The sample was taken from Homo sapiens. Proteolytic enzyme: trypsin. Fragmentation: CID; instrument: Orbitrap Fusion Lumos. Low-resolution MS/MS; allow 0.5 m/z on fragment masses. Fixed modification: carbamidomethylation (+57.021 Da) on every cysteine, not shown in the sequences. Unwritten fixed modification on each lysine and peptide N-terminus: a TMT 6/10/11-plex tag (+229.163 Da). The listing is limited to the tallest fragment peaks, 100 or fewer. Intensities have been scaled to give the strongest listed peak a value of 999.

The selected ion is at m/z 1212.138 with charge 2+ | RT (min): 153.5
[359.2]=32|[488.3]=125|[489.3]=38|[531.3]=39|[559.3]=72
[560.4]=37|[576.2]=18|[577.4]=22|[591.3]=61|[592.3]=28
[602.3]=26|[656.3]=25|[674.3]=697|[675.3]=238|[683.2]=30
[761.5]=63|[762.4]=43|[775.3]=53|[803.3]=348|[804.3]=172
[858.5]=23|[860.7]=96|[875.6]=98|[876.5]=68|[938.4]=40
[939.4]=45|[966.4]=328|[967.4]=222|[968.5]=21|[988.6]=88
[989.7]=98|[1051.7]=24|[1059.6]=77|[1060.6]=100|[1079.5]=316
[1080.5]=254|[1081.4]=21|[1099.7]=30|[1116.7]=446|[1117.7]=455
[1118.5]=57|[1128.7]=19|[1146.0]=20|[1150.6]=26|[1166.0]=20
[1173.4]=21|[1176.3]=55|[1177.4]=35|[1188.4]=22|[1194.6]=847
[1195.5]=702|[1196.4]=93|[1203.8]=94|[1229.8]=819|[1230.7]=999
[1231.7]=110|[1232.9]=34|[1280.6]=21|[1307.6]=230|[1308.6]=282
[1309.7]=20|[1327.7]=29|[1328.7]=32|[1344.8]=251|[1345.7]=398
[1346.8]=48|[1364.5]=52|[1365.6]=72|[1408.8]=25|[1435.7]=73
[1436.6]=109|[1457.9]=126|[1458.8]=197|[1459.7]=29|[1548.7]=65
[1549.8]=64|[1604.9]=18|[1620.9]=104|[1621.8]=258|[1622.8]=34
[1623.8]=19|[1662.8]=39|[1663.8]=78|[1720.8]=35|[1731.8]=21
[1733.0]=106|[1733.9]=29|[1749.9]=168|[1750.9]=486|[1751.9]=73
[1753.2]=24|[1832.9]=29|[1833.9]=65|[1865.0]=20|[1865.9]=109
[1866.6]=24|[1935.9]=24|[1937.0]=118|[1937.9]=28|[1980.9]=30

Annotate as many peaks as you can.
591.3	y5
761.5	y7 +GI
875.6	y8 +N
988.6	y9 +L
1059.6	y10 +A
1116.7	y11 +G
1229.8	y12 +I
1344.8	y13 +D
1457.9	y14 +I
1620.9	y15 +Y
1749.9	y16 +E
1865.0	y17 +D
359.2	b1 +E
488.3	b2 +E
559.3	b3 +A
674.3	b4 +D
803.3	b5 +E
966.4	b6 +Y
1079.5	b7 +I
1194.6	b8 +D
1307.6	b9 +I
1364.5	b10 +G
1435.7	b11 +A
1548.7	b12 +L
1662.8	b13 +N
1832.9	b15 +GI
858.5	y8-NH3
1099.7	y11-NH3
1327.7	y13-NH3
1733.0	y16-NH3
656.3	b4-H2O
531.3	a3
938.4	a6
489.3	b2 iso1
592.3	y5 iso1
675.3	b4 iso1
804.3	b5 iso1
876.5	y8 iso1
967.4	b6 iso1
1080.5	b7 iso1
1195.5	b8 iso1
1549.8	b12 iso1
1733.9	y16-NH3 iso1

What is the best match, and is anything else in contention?
EEADEYIDIGALNGIFVLGR
Certainty: high
Also possible: none